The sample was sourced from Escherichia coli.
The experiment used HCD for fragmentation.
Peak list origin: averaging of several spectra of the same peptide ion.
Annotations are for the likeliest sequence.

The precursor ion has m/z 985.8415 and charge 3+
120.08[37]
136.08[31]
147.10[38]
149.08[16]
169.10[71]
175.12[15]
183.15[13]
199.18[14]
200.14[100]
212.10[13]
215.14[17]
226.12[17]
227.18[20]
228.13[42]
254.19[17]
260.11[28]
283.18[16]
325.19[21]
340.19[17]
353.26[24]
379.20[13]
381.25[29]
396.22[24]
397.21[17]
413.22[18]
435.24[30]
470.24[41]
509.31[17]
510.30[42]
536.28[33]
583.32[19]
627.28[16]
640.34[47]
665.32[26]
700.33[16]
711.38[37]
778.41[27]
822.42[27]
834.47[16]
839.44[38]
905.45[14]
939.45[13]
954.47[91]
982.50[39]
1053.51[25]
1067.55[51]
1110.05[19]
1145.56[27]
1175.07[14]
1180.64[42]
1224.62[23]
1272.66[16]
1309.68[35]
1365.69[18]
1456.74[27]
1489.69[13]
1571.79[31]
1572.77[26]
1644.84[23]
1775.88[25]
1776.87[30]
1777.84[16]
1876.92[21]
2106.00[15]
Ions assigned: 413.22 -> y3 +HEK; 470.24 -> y4 +G; 583.32 -> y5 +L; 640.34 -> y6 +G; 711.38 -> y7 +A; 839.44 -> y8 +Q; 954.47 -> y9 +D; 1067.55 -> y10 +I; 1309.68 -> y12 +EL; 1456.74 -> y13 +F; 1571.79 -> y14 +D; 1876.92 -> y17 +TGF; 2106.00 -> y20 +GTA; 1053.51 -> y20 2+; 1110.05 -> y21 2+ +L; 228.13 -> b2 +NL; 325.19 -> b3 +P; 396.22 -> b4 +A; 509.31 -> b5 +I; 1775.88 -> b17; 822.42 -> y8-NH3; 379.20 -> b4-NH3; 200.14 -> a2; 169.10 -> internal PA; 199.18 -> internal LI-CO; 227.18 -> internal LI; 381.25 -> internal PAIV; 510.30 -> internal PAIVE; 120.08 -> imm F; 1572.77 -> y14 iso1; 1776.87 -> b17 iso1
Likeliest peptide: NLPAIVELGTATGFDFELIDQAGLGHEK (near certain, 99%)
PTMs: none; Calculated monoisotopic mass: 2954.5026 Da; Intensity explained: 60%; Bond coverage: 19 of 27; Protein: Multidrug efflux pump subunit AcrB (acrB, P31224); Residues: 667-694; Protein's organism: Escherichia coli